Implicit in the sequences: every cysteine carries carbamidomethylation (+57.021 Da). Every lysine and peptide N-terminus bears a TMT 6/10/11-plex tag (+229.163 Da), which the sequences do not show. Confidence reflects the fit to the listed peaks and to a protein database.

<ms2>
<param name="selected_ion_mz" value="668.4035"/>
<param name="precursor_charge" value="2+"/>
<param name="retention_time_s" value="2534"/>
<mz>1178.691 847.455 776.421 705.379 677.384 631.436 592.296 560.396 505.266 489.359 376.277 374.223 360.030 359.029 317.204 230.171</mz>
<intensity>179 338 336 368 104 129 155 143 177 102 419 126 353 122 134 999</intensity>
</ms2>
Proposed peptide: SGMSLAALK 0.99
Mods: only the fixed ones
Chemical formula: C53[13C]8H108N12[15N]2O16S
Precursor error: -5.5 ppm
Intensity explained: 84%
Bonds covered: 8 of 8
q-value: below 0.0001
Precursor neutral mass: 1334.792 Da
Fragment assignments:
y1	376.277
y2	489.359
y3	560.396
y4	631.436
b1	317.204
b2	374.223
b3	505.266
b4	592.296
b5	705.379
b6	776.421
b7	847.455
a5	677.384
whole tag	230.171

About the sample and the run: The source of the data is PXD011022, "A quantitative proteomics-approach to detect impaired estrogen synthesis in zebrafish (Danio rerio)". The analysed material came from Danio rerio. Recorded for this sample: material: testis; time: 21 days exposure. The peptides result from digestion with trypsin. Note that the instrument was Q Exactive.